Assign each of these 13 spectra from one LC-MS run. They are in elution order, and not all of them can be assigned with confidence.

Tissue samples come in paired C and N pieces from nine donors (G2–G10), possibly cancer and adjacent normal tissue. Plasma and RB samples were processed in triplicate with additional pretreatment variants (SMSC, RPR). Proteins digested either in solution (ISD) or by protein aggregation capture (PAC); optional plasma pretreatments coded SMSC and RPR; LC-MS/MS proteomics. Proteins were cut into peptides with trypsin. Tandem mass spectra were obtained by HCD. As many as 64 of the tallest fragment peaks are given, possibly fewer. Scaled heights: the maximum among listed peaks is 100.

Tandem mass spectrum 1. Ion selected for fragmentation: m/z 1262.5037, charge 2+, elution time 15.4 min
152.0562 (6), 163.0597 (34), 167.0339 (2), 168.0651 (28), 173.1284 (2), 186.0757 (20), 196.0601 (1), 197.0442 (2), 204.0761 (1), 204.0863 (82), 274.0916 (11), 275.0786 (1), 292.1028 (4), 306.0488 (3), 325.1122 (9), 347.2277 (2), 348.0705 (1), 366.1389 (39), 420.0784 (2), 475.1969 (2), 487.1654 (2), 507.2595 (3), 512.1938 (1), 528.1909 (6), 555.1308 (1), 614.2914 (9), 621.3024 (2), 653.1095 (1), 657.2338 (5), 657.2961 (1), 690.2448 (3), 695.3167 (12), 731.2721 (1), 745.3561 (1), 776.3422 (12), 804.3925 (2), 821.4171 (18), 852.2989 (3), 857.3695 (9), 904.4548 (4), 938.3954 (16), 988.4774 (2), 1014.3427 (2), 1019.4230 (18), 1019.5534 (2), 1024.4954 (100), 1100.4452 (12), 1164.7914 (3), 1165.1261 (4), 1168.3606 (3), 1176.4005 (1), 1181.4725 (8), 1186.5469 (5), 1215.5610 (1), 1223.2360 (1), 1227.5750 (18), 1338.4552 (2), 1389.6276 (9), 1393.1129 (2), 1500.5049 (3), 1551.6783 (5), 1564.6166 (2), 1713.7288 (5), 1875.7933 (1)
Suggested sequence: SLNC(cam)TVK with an N-glycan of about 1703 Da, composition not settled (confidence 0.90)
Neutral mass: 2522.993 Da
Ion assignments:
168.0651  HexNAc-2H2O
173.1284  a2
186.0757  HexNAc-H2O
204.0863  HexNAc
275.0786  NC(cam) internal
347.2277  y3
366.1389  HexHexNAc
475.1969  b4
507.2595  y4
528.1909  Hex2HexNAc
614.2914  Y2++
621.3024  y5
657.2961  b6-H2O
695.3167  Y3++
776.3422  Y4++
821.4171  Y0
857.3695  Y5++
1024.4954  Y1
1227.5750  Y2
1389.6276  Y3
1551.6783  Y4
1713.7288  Y5

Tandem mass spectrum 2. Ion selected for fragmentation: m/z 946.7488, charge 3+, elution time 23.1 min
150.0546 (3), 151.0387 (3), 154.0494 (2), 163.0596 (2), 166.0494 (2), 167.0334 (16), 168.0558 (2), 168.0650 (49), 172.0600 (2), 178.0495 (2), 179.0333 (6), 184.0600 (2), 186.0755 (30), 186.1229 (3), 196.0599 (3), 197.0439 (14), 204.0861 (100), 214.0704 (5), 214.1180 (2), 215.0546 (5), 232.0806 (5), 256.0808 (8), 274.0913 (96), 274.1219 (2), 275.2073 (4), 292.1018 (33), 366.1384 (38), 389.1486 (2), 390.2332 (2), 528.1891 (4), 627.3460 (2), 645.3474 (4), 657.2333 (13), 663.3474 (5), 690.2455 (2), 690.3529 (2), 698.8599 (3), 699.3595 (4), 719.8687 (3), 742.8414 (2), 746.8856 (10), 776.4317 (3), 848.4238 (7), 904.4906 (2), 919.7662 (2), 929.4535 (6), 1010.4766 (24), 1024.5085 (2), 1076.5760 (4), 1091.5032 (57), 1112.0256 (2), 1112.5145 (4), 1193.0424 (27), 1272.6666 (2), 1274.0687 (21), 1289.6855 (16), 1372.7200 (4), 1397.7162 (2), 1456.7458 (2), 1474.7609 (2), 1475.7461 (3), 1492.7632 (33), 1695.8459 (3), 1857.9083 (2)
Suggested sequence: N(HexNAc3Hex4NeuAc1)VTAQIC(cam)IDKK (confidence 0.90)
Neutral mass: 2837.225 Da | Order taken from the database: N1-V2, T3-A4, C7-I8
Ion assignments:
168.0650  HexNAc-2H2O
186.0755  HexNAc-H2O
186.1229  a2
204.0861  HexNAc
214.1180  b2
274.0913  NeuAc-H2O
274.1219  IC(cam) internal
275.2073  y2
292.1018  NeuAc
366.1384  HexHexNAc
389.1486  C(cam)ID internal
390.2332  y3
528.1891  Hex2HexNAc
627.3460  b6
657.2333  HexHexNAcNeuAc
663.3474  y5
746.8856  Y1++
776.4317  y6
848.4238  Y2++
904.4906  y7
929.4535  Y3++
1010.4766  Y4++
1076.5760  y9
1091.5032  Y5++
1289.6855  Y0
1492.7632  Y1
1695.8459  Y2
1857.9083  Y3

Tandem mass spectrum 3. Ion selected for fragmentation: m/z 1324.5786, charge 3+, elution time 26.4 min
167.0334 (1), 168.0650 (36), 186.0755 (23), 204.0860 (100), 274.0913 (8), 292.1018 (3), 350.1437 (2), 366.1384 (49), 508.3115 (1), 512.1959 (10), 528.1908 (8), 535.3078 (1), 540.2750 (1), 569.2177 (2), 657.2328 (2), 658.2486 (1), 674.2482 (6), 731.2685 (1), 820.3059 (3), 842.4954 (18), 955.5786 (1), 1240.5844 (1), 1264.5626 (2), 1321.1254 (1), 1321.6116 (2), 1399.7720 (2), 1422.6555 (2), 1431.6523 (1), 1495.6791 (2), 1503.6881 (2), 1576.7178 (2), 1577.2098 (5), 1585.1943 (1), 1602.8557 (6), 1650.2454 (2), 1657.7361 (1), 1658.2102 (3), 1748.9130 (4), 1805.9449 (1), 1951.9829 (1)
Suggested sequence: ASNATLPPITVTSK with an N-glycan of about 2571 Da, composition not settled, taking the precursor as the M+1 isotope peak (confidence 0.90)
Neutral mass: 3970.714 Da
Ion assignments:
168.0650  HexNAc-2H2O
186.0755  HexNAc-H2O
204.0860  HexNAc
274.0913  NeuAc-H2O
292.1018  NeuAc
366.1384  HexHexNAc
508.3115  PPITV internal
512.1959  HexHexNAcFuc
528.1908  Hex2HexNAc
535.3078  y5
540.2750  b6-H2O
657.2328  HexHexNAcNeuAc
842.4954  y8
955.5786  y9
1399.7720  Y0
1602.8557  Y1
1748.9130  Y1+Fuc
1805.9449  Y2
1951.9829  Y2+Fuc

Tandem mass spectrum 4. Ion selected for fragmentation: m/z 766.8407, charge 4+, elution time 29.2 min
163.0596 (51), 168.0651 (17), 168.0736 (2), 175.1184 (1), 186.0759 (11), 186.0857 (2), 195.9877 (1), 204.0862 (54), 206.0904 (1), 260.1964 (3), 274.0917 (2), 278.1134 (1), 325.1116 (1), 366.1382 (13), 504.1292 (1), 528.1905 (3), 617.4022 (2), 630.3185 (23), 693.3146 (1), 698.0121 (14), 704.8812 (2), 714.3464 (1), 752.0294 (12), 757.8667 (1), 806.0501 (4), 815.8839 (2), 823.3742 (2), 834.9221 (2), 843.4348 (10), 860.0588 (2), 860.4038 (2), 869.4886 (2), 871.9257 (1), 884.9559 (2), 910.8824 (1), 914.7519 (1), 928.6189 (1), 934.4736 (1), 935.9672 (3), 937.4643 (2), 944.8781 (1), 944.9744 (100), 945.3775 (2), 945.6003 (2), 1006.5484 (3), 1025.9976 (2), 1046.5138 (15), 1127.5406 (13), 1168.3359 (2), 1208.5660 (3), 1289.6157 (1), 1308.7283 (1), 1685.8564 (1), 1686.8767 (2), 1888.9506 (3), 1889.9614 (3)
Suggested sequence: YN(HexNAc2Hex6)TSTLHHDIMLLK (confidence 0.90)
Neutral mass: 3063.334 Da | Order taken from the database: Y1-N2, T3-L6, H8-D9, I10-L12, L13-K14
Ion assignments:
168.0651  HexNAc-2H2O
186.0759  HexNAc-H2O
204.0862  HexNAc
260.1964  y2
278.1134  b2
366.1382  HexHexNAc
528.1905  Hex2HexNAc
617.4022  y5
630.3185  Y1+++
698.0121  Y2+++
704.8812  y12++
752.0294  Y3+++
806.0501  Y4+++
843.4348  Y0++
860.0588  Y5+++
869.4886  y7
944.9744  Y1++
1006.5484  y8
1046.5138  Y2++
1127.5406  Y3++
1208.5660  Y4++
1685.8564  Y0
1888.9506  Y1
1889.9614  Y1 M+1

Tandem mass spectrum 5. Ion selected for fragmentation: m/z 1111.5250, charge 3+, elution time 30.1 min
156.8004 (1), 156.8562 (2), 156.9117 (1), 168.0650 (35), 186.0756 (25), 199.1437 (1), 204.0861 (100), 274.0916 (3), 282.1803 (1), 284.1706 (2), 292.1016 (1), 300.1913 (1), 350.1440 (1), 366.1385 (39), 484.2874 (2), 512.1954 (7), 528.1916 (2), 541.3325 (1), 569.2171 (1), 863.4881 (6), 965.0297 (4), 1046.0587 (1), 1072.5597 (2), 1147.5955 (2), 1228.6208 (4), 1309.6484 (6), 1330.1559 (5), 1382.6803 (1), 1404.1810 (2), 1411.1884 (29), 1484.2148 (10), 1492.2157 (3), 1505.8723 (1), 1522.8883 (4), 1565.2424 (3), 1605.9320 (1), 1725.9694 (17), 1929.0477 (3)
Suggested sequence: VVTVAALGTNISIHK, glycosylated (about 1810 Da of glycan, composition uncertain) (confidence 0.90)
Neutral mass: 3331.553 Da
Ion assignments:
168.0650  HexNAc-2H2O
186.0756  HexNAc-H2O
199.1437  b2
204.0861  HexNAc
282.1803  b3-H2O
284.1706  y2
300.1913  b3
366.1385  HexHexNAc
484.2874  y4
512.1954  HexHexNAcFuc
528.1916  Hex2HexNAc
541.3325  b6
863.4881  Y1++
965.0297  Y2++
1046.0587  Y3++
1522.8883  Y0
1725.9694  Y1
1929.0477  Y2

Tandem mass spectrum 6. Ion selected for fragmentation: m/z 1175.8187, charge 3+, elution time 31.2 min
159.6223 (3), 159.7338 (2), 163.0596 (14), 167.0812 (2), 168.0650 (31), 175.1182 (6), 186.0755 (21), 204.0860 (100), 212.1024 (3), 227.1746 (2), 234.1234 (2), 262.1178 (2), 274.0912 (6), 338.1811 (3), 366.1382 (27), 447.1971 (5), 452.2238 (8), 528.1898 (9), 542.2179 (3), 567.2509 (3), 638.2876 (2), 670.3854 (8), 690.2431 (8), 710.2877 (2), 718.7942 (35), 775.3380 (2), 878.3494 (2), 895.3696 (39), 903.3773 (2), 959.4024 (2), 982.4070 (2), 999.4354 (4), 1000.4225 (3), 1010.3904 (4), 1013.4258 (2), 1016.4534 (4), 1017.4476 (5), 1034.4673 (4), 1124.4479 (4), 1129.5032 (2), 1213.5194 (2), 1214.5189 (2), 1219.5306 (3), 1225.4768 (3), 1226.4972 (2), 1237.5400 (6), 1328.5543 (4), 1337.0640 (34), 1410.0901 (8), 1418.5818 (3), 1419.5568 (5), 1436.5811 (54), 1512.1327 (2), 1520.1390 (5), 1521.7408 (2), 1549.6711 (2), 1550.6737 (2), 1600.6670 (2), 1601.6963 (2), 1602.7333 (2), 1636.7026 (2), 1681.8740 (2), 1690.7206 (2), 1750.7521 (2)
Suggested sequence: NFNASWNSIPNTNDPC(cam)ADNYR carrying about 1054 Da of N-glycan of unsettled composition, taking the precursor as the M+1 isotope peak (confidence 0.90)
Neutral mass: 3524.434 Da
Ion assignments:
168.0650  HexNAc-2H2O
175.1182  y1
186.0755  HexNAc-H2O
204.0860  HexNAc
212.1024  PN internal
234.1234  a2
262.1178  b2
338.1811  y2
366.1382  HexHexNAc
447.1971  b4
452.2238  y3
528.1898  Hex2HexNAc
542.2179  PNTND internal
567.2509  y4
638.2876  y5
710.2877  y12-NH3++
718.7942  y12++
775.3380  y13++
878.3494  y7-NH3
895.3696  y7
903.3773  b8-H2O
959.4024  Y2+++
1010.3904  y8
1013.4258  Y3+++
1016.4534  b9-H2O
1017.4476  b9-NH3
1034.4673  b9
1124.4479  y9
1225.4768  y10
1337.0640  Y1++
1418.5818  y12-H2O
1419.5568  y12-NH3
1436.5811  y12
1549.6711  y13
1550.6737  y13 M+1
1600.6670  Y4++
1636.7026  y14
1750.7521  y15

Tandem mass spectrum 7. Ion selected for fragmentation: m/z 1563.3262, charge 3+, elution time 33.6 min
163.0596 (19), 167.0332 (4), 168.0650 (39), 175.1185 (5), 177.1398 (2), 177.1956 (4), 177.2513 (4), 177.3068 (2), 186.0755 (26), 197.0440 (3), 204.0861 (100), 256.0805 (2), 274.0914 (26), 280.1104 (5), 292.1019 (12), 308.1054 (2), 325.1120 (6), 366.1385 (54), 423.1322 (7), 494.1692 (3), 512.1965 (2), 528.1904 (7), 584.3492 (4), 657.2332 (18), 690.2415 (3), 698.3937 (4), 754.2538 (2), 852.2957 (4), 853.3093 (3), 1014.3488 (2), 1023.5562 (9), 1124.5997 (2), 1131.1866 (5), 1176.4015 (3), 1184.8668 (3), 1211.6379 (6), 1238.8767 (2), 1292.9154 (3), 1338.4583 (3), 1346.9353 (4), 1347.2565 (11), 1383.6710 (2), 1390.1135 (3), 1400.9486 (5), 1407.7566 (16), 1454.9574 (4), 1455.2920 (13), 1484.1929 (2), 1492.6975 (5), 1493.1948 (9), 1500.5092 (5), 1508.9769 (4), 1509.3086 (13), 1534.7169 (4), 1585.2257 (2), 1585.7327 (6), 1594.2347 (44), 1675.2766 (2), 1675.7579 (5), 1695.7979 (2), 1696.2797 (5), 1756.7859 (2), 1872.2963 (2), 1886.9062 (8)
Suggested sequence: C(cam)FDAMEVDALNSSHPVSTPVENPAQIR plus an N-glycan near 1703 Da; its composition is open, taking the precursor as the M+1 isotope peak (confidence 0.90)
Neutral mass: 4686.957 Da
Ion assignments:
168.0650  HexNAc-2H2O
175.1185  y1
186.0755  HexNAc-H2O
204.0861  HexNAc
280.1104  a2
308.1054  b2
366.1385  HexHexNAc
423.1322  b3
494.1692  b4
528.1904  Hex2HexNAc
584.3492  y5
698.3937  y6
754.2538  b6
1023.5562  y9
1124.5997  y10
1184.8668  Y3+++
1211.6379  y11
1238.8767  Y4+++
1407.7566  y13
1492.6975  Y0++
1493.1948  Y0++ M+1
1594.2347  Y1++

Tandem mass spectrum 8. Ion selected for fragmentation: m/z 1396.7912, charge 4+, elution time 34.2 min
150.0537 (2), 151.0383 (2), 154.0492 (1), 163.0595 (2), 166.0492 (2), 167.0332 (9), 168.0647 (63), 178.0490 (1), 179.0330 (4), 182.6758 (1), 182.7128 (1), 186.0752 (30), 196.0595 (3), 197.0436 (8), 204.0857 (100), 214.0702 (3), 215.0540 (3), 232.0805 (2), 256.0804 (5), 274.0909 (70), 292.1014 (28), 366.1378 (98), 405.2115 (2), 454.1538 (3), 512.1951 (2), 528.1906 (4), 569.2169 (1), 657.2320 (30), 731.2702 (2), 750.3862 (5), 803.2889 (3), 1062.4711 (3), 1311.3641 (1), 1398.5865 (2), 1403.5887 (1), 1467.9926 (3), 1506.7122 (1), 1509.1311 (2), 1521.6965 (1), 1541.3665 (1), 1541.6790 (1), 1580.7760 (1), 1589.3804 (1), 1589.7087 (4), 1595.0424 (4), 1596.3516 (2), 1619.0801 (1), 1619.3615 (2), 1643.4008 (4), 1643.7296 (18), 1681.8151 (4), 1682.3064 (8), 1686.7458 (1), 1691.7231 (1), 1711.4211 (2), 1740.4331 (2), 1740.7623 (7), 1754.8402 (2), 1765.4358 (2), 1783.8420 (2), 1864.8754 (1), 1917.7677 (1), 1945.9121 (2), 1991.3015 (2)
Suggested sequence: no peptide assigned
Neutral mass: 5583.136 Da

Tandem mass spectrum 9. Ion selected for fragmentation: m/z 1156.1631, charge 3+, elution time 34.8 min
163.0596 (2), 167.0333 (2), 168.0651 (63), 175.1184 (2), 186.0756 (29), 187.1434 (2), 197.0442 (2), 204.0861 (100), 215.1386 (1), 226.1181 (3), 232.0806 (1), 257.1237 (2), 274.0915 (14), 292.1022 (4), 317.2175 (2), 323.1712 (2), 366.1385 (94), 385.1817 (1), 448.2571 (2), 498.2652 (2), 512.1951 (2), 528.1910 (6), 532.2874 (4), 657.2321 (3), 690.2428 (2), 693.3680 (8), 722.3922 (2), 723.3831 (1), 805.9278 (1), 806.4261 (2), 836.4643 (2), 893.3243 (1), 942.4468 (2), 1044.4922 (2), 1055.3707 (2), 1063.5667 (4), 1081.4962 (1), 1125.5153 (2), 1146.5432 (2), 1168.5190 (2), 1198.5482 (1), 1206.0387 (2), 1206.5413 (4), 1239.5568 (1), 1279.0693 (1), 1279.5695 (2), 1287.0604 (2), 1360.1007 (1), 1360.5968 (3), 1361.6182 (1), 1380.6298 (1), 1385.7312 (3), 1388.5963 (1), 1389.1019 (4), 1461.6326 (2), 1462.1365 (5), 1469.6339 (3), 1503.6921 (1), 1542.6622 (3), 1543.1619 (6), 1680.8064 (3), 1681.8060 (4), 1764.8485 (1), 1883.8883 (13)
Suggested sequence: TLLNASC(cam)DNMLMGIK carrying about 1785 Da of N-glycan of unsettled composition, taking the precursor as the M+1 isotope peak (confidence 0.90)
Neutral mass: 3465.467 Da
Ion assignments:
168.0651  HexNAc-2H2O
186.0756  HexNAc-H2O
187.1434  a2
204.0861  HexNAc
215.1386  b2
317.2175  y3
366.1385  HexHexNAc
448.2571  y4
528.1910  Hex2HexNAc
806.4261  y7
942.4468  Y1++
1081.4962  y9
1168.5190  y10
1206.0387  Y4++
1206.5413  Y4++ M+1
1239.5568  y11
1287.0604  Y5++
1680.8064  Y0
1681.8060  Y0 M+1
1883.8883  Y1

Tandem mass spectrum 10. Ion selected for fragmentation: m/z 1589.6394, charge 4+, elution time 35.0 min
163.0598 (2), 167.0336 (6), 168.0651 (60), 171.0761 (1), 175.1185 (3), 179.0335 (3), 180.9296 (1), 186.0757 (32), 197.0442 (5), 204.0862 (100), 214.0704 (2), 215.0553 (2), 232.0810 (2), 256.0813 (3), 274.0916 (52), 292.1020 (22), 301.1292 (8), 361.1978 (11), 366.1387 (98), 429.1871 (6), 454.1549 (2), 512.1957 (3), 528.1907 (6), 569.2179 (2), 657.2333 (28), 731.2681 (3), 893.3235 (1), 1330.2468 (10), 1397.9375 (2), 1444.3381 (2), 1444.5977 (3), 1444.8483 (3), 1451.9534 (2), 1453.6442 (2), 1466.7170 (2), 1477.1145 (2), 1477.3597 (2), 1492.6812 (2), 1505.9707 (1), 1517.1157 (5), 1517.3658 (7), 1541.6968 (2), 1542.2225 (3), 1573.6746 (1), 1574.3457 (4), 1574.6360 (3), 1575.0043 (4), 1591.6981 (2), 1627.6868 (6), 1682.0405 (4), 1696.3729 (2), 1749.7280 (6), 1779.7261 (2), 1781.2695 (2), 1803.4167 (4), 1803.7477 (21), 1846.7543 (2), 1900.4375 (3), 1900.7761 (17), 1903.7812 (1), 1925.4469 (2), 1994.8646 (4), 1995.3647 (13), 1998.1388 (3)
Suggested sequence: unassigned
Neutral mass: 6354.528 Da

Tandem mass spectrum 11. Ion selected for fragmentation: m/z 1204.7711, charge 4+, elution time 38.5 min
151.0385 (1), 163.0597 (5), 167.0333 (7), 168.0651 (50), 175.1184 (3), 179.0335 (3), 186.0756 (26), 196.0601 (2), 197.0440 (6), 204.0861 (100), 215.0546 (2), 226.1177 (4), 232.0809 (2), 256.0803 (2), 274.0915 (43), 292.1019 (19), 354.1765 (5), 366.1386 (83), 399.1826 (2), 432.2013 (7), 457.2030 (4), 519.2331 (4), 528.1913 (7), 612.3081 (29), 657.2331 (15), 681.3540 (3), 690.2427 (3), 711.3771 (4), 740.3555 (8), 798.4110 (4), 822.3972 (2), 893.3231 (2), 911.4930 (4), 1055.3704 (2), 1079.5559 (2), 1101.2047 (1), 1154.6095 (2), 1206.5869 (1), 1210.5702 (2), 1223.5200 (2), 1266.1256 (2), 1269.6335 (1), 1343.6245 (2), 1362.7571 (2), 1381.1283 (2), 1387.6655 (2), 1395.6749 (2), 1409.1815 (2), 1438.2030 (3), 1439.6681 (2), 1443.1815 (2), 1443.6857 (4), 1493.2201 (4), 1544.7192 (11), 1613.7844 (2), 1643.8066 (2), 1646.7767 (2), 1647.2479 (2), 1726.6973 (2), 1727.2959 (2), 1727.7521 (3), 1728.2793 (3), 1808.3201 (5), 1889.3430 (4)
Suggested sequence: VDIPQQPMGIIAVANDTNSC(cam)ELSPC(cam)R, glycosylated (about 1931 Da of glycan, composition uncertain) (confidence 0.90)
Neutral mass: 4815.055 Da
Ion assignments:
168.0651  HexNAc-2H2O
175.1184  y1
186.0756  HexNAc-H2O
204.0861  HexNAc
226.1177  PQ internal
354.1765  PQQ internal
366.1386  HexHexNAc
432.2013  y3
519.2331  y4
528.1913  Hex2HexNAc
681.3540  b6
1079.5559  b10
1223.5200  y10
1443.1815  Y0++
1443.6857  Y0++ M+1
1544.7192  Y1++
1727.2959  Y3++
1808.3201  Y4++
1889.3430  Y5++

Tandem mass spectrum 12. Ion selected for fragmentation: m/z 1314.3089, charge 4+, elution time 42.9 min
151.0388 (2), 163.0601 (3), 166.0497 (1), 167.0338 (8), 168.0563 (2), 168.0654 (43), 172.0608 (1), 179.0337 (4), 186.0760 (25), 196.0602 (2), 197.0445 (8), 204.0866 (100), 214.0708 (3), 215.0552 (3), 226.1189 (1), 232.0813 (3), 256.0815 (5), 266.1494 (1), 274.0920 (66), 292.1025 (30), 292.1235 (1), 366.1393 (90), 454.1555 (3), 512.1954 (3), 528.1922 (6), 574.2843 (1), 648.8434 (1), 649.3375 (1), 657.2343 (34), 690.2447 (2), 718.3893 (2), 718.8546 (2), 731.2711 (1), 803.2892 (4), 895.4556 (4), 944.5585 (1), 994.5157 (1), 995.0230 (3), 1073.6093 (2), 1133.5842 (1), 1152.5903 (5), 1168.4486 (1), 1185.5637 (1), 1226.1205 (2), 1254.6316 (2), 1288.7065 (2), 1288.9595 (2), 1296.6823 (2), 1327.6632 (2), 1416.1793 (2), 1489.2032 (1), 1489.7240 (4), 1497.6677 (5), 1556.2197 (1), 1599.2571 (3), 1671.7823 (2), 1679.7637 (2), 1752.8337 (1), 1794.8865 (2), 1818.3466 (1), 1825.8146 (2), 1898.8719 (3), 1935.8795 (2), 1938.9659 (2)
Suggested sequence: unknown
Neutral mass: 5253.206 Da

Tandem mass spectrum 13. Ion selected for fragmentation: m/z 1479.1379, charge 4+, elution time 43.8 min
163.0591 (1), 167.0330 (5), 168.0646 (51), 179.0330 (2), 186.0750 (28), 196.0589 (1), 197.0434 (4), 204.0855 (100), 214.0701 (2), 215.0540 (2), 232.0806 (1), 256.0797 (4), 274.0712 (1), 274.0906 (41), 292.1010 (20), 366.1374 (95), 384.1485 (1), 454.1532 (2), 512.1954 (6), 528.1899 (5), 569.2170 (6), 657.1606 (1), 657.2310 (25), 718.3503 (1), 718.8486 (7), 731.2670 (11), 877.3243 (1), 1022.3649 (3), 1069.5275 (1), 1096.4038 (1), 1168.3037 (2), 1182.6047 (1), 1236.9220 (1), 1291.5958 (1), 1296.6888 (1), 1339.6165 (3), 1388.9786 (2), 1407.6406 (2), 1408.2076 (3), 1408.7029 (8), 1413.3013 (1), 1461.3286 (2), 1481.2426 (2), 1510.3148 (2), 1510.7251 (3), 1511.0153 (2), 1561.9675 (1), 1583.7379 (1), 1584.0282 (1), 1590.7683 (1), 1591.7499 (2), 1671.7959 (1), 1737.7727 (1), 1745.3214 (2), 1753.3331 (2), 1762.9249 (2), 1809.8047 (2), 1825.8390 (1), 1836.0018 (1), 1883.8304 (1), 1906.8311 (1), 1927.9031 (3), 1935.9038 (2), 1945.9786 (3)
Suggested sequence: unknown
Neutral mass: 5912.522 Da